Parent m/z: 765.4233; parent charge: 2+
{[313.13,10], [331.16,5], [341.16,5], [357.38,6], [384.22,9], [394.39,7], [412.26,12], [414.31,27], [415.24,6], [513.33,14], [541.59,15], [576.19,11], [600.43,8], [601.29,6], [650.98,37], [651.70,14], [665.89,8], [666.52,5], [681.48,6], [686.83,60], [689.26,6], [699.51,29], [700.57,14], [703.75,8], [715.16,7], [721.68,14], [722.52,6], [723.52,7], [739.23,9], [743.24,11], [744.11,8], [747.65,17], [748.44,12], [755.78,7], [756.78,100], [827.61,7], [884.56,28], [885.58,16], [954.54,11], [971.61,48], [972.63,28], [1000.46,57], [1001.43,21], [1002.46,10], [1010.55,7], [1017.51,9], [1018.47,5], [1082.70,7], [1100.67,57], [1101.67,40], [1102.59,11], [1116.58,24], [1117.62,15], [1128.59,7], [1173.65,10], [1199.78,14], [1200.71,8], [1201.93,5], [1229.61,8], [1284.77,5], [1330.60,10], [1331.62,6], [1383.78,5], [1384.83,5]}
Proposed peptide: SAATVESGKWVGPLK
How sure: high
Calculated mass: 1528.8249 Da; Share of listed intensity explained: 74%; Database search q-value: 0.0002; Protein's organism: Acidithiobacillus caldus; Precursor neutral mass: 1528.832 Da; Order not fixed by the main ion series: S1-A2, P13-L14
Labelled peaks: 313.13 b4-H2O; 331.16 b4; 357.38 y3; 412.26 b5-H2O; 414.31 y4; 415.24 y4 iso1; 513.33 y5; 600.43 y11++; 650.98 y12++; 681.48 y6-H2O; 686.83 y13++; 699.51 y6; 700.57 y6 iso1; 756.78 precursor-H2O++; 827.61 y7; 884.56 y8; 885.58 y8 iso1; 954.54 y9-NH3; 971.61 y9; 972.63 y9 iso1; 1000.46 b10-NH3; 1001.43 b10-NH3 iso1; 1017.51 b10; 1018.47 b10 iso1; 1082.70 y10-H2O; 1100.67 y10; 1101.67 y10 iso1; 1116.58 b11; 1117.62 b11 iso1; 1173.65 b12; 1199.78 y11; 1200.71 y11 iso1; 1383.78 b14; 1384.83 b14 iso1

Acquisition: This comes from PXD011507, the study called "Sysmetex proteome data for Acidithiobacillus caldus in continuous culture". Species: Acidithiobacillus caldus. Reference proteome of the acidophilic sulfur-oxidising bacterium Acidithiobacillus caldus grown axenically in continuous culture, part of a biomining project studying planktonic and biofilm cells of single and mixed acidophile cultures on chalcopyrite. Recorded for this sample: strain: DSM 8584; genome: GCF_000175575.2; setting: axenic continuous culture, 38 °C; medium: Mackintosh basal salt medium with 5 mM potassium tetrathionate, pH 2.0. Proteolysis: trypsin. Instrument = LTQ Orbitrap Elite; fragmentation = CID. Fragment m/z values are accurate only to about 0.5.